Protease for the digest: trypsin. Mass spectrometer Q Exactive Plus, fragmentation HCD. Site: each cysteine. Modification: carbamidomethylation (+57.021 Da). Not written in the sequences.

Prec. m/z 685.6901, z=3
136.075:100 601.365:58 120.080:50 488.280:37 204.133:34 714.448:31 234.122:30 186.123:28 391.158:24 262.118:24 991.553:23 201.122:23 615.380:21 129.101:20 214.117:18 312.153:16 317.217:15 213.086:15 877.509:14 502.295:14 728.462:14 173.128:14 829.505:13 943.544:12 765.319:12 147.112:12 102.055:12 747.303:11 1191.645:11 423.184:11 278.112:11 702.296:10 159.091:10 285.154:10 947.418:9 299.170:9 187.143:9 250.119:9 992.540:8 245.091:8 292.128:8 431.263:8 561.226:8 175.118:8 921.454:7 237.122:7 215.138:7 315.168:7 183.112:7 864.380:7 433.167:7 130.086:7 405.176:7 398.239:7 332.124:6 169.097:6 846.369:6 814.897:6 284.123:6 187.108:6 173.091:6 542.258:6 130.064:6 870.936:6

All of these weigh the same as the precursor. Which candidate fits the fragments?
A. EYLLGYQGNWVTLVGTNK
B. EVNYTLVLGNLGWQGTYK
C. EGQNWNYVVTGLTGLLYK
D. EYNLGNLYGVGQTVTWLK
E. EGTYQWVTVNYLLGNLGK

Option E. Tally of matched b and y ions: 1 for A, 1 for B, 1 for C, 1 for D and 11 for E.

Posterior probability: 0.98
Fragment assignments:
102.055,a(1)
129.101,y(1)-H2O
130.086,y(1)-NH3
136.075,Y immonium
147.112,y(1)
159.091,W immonium
173.128,int(VT-CO)
183.112,int(VT-H2O)
186.123,y(2)-H2O
187.108,y(2)-NH3
201.122,int(VT)
204.133,y(2)
214.117,int(VN)
250.119,int(NY-CO)
278.112,int(NY)
285.154,int(LGN)
292.128,int(YQ)
315.168,int(TVN)
317.217,y(3)
398.239,int(LLGN)
431.263,y(4)
433.167,b(4)-H2O
488.280,y(5)
561.226,b(5)-H2O
601.365,y(6)
714.448,y(7)
747.303,b(6)-H2O
765.319,b(6)
846.369,b(7)-H2O
864.380,b(7)
877.509,y(8)
947.418,b(8)-H2O
991.553,y(9)